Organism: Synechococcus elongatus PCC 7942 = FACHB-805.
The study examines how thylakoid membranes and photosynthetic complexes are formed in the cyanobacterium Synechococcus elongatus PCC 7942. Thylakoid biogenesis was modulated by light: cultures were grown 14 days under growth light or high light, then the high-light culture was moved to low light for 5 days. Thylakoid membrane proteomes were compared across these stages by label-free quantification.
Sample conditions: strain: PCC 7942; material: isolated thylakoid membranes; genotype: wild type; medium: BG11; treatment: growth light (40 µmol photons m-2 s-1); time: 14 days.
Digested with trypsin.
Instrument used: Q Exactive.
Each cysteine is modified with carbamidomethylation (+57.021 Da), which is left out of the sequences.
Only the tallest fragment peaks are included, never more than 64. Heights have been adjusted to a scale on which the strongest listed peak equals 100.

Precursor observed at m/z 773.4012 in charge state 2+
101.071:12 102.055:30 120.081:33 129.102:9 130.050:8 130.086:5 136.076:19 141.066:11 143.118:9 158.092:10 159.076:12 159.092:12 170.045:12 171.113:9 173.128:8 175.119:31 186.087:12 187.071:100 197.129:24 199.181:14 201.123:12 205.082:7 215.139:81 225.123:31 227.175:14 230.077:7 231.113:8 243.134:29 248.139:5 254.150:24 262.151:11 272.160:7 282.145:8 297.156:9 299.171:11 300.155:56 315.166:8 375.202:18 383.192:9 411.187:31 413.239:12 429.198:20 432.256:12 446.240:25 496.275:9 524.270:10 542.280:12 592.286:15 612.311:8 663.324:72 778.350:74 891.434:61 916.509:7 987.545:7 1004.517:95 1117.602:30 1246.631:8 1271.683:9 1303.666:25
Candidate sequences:
1) ELGEILLDACGISR: secure, 99%
Mods: only the fixed ones
Calculated mass: 1544.7868 Da
Share of listed intensity explained: 74%
Bond coverage: 11 of 13
Precursor neutral mass: 1544.788 Da
Residues whose order the peaks leave open: E1-L2, G11-I12
Fragment matches:
mz,ion
175.119,y1
262.151,y2
432.256,y4
592.286,y5
663.324,y6
778.350,y7
891.434,y8
1004.517,y9
1117.602,y10
1303.666,y12
243.134,b2
300.155,b3
429.198,b4
542.280,b5
158.092,y1-NH3
225.123,b2-H2O
282.145,b3-H2O
411.187,b4-H2O
524.270,b5-H2O
102.055,a1
215.139,a2
272.160,a3
143.118,internal LG-CO
159.076,internal GE-CO
171.113,internal LG
173.128,internal IS-CO
187.071,internal GE
199.181,internal IL-CO
201.123,internal IS
227.175,internal IL
413.239,internal LGEI